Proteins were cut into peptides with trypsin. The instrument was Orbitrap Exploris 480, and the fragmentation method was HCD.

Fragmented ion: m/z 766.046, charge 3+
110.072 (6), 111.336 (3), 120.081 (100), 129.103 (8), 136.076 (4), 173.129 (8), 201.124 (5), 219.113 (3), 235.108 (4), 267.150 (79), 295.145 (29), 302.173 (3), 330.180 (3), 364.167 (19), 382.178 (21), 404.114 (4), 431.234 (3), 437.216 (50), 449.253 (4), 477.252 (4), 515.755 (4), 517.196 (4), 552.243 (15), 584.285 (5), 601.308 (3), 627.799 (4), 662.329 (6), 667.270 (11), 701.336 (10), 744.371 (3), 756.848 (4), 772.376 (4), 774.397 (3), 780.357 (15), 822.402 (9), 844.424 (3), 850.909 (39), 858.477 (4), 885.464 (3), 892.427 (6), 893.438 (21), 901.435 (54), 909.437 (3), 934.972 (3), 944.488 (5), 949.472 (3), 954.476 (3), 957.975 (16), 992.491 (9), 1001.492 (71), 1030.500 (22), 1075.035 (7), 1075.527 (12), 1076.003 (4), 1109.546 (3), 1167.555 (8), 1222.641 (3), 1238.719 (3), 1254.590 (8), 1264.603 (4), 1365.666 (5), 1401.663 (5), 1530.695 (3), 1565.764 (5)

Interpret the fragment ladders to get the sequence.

In neutral form, the 3+ precursor at m/z 766.046 has a mass of 2295.116 Da.

y ladder from the C-terminus, baseline water + proton = 19.018:
y ion 437.216: +418.198 = a gap, left open
y ion 552.243: +115.027 = D
y ion 667.270: +115.027 = D
y ion 780.357: +113.087 = L/I
y ion 893.438: +113.081 = L/I
y ion 1030.500: +137.062 = H
y ion 1167.555: +137.055 = H
y ion 1254.590: +87.035 = S
y ion 1401.663: +147.073 = F
y ion 1530.695: +129.032 = E
Final y -> MH+: 765.43 = a gap, left open

b ladder, starting at 1.007 for a proton, read from the N-terminus:
b2 295.145: +294.138 = tentatively F + F
b3 382.178: +87.033 = S

Across the two ladders, b 382.178 to the complement of y 1530.695: 384.26 = a gap, left open

What the steps support is {294.138}S{384.26}EFSHHLLDD{418.198}; they leave the rest open. I and L are not distinguished.

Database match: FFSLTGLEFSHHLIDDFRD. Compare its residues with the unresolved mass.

FF accounts for the 294.138 gap (calc. 294.137).
LTGL accounts for the 384.26 gap (calc. 384.237).
FRD accounts for the 418.198 gap (calc. 418.196).
Calculated mass 2295.096 Da; observed 2295.116 Da.

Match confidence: confident, 99%
Peak identities: 437.216 -> y3, 219.113 -> y3++, 552.243 -> y4, 667.270 -> y5, 780.357 -> y6, 893.438 -> y7, 1030.500 -> y8, 515.755 -> y8++, 1167.555 -> y9, 584.285 -> y9++, 1254.590 -> y10, 627.799 -> y10++, 1401.663 -> y11, 701.336 -> y11++, 1530.695 -> y12, 822.402 -> y13++, 850.909 -> y14++, 901.435 -> y15++, 957.975 -> y16++, 1001.492 -> y17++, 1075.035 -> y18++, 295.145 -> b2, 382.178 -> b3, 756.848 -> y12-H2O++, 892.427 -> y15-H2O++, 949.472 -> y16-NH3++, 992.491 -> y17-H2O++, 364.167 -> b3-H2O, 477.252 -> b4-H2O, 267.150 -> a2, 173.129 -> internal-SL-CO, 201.124 -> internal-SL, 235.108 -> internal-FS, 302.173 -> internal-SLT, 110.072 -> immonium H, 120.081 -> immonium F